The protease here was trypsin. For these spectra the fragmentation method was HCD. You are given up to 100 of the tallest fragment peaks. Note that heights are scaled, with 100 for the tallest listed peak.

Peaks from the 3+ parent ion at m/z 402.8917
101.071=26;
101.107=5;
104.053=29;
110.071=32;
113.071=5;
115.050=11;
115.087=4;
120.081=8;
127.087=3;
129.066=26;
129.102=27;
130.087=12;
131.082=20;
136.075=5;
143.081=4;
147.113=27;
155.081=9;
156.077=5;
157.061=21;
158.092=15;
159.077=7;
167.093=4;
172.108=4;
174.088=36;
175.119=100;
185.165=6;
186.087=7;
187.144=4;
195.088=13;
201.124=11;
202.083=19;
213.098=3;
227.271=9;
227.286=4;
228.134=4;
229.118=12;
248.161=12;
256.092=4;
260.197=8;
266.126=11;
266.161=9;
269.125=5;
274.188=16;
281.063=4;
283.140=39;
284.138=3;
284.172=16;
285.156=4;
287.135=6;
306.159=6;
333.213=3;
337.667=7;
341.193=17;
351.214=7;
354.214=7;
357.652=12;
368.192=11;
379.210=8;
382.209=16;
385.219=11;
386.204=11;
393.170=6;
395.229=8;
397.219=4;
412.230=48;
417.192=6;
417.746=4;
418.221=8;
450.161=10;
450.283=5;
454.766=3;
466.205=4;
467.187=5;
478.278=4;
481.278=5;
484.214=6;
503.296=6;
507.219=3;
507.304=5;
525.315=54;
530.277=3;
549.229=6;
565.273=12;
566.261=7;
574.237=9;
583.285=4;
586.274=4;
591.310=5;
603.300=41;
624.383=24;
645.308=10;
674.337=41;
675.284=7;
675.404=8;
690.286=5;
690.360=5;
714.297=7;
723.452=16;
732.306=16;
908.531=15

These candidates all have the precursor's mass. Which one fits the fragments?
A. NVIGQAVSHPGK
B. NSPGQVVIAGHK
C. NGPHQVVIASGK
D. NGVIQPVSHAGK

Answer: B

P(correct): 99%
Matched peaks:
  101.071 Imm-Q
  101.107 Imm-K
  110.071 Imm-H
  129.102 y1-18
  130.087 y1-17
  147.113 y1
  174.088 a2
  202.083 b2
  266.126 internal-AGH
  266.161 y2-18
  283.140 internal-PGQ
  284.172 y2
  285.156 internal-GQV
  341.193 y3
  379.210 internal-IAGH
  382.209 internal-PGQV
  397.219 precursor-17^3
  412.230 y4
  417.746 y8-17^2
  454.766 y9^2
  466.205 b5-18
  467.187 b5-17
  481.278 internal-PGQVV
  484.214 b5
  503.296 y10^2
  525.315 y5
  565.273 b6-18
  566.261 b6-17
  583.285 b6
  624.383 y6
  723.452 y7
  908.531 y9